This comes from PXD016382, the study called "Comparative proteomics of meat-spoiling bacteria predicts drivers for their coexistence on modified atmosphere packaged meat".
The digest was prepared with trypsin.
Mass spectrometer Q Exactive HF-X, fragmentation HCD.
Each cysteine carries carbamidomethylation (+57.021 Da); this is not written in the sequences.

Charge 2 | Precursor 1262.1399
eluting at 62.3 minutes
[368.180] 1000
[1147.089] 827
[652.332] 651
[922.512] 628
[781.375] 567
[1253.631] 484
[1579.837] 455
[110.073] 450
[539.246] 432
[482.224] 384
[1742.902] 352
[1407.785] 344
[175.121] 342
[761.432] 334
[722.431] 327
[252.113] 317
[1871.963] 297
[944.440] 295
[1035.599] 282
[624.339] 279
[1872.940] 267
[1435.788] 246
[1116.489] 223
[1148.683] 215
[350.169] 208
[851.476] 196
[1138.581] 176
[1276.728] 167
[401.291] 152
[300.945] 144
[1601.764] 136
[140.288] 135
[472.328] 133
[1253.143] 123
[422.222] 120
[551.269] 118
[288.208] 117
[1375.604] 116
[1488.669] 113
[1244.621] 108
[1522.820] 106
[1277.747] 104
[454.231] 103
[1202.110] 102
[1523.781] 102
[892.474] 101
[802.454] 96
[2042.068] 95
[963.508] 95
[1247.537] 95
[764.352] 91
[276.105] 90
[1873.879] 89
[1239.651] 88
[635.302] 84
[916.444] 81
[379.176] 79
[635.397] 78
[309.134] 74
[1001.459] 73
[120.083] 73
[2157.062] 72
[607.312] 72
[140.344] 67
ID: MVHNGIEYGDMQLIAESYALLR
Match confidence: almost certain, 99%
Also possible: none in contention
Elemental formula: C111H175N29O34S2
Mass error: +14.1 ppm
Cleavages seen: 20 of 21
Protein's organism: Carnobacterium maltaromaticum
Neutral mass: 2522.265 Da
Order not fixed by the main ion series: M1-V2
Annotated peaks: 110.073 imm. H; 175.121 y1; 252.113 internal HN; 288.208 y2; 309.134 internal HNG; 350.169 b3-H2O; 368.180 b3; 401.291 y3; 422.222 internal HNGI; 454.231 a4; 472.328 y4; 482.224 b4; 539.246 b5; 624.339 a6; 635.302 b6-NH3; 635.397 y5; 652.332 b6; 722.431 y6; 764.352 b7-NH3; 781.375 b7; 851.476 y7; 916.444 a8; 922.512 y8; 944.440 b8; 1001.459 b9; 1035.599 y9; 1116.489 b10; 1138.581 y20-NH3++; 1147.089 y20++; 1148.683 y10; 1247.537 b11; 1253.143 prec-H2O++; 1253.631 prec-NH3++; 1276.728 y11; 1375.604 b12; 1407.785 y12; 1488.669 b13; 1522.820 y13; 1579.837 y14; 1601.764 b14; 1742.902 y15; 1871.963 y16; 2042.068 y18